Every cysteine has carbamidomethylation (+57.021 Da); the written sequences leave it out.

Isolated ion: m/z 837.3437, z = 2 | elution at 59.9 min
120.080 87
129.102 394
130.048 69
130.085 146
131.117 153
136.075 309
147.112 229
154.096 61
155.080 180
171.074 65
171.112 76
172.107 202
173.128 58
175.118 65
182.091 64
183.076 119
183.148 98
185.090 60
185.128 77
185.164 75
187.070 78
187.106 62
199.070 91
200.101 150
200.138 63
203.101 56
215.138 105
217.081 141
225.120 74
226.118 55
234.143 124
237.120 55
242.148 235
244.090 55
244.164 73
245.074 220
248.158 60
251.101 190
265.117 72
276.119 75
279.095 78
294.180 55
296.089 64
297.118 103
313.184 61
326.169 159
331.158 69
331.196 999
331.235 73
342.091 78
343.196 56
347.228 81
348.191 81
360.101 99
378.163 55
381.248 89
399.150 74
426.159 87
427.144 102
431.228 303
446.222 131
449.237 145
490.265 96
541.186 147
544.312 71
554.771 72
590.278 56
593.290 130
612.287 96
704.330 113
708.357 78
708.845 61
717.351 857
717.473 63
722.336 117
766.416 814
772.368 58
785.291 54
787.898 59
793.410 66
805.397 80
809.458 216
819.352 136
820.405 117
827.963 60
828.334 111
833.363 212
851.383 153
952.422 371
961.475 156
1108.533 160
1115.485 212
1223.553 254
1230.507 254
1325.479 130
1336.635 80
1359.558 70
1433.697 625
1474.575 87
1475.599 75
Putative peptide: QADEDYTEEFDPSK
Confidence: confident
Formula: C71H100N16O31
Monoisotopic mass: 1672.6740 Da
Precursor error: -0.7 ppm
Bonds covered: 12 of 13
Measured neutral mass: 1672.673 Da
Fragment annotation: 147.112 = y1, 234.143 = y2, 331.196 = y3, 446.222 = y4, 593.290 = y5, 722.336 = y6, 851.383 = y7, 952.422 = y8, 1115.485 = y9, 1230.507 = y10, 1359.558 = y11, 1474.575 = y12, 200.101 = b2, 129.102 = y1-H2O, 130.085 = y1-NH3, 313.184 = y3-H2O, 704.330 = y6-H2O, 833.363 = y7-H2O, 182.091 = b2-H2O, 183.076 = b2-NH3, 297.118 = b3-H2O, 426.159 = b4-H2O, 427.144 = b4-NH3, 541.186 = b5-H2O, 1325.479 = b11-H2O, 172.107 = a2, 828.334 = parent-H2O(2+), 342.091 = internal DED-H2O, 360.101 = internal DED, 120.080 = imm F, 136.075 = imm Y
Likely co-fragmented peptide: LQPLDFKENAEQSR/2 at m/z 837.93, with 175.118 = y1, 242.148 = b2, 1108.533 = y9, 1223.553 = y10, 1336.635 = y11, 1433.697 = y12

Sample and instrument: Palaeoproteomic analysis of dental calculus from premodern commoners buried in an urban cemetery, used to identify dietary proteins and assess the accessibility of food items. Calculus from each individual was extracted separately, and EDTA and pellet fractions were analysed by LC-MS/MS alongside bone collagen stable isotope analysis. Experimental condition: organism: Homo sapiens; material: dental calculus (archaeological). Proteolysis: trypsin. Spectra were acquired by HCD fragmentation; the instrument was Q Exactive Plus.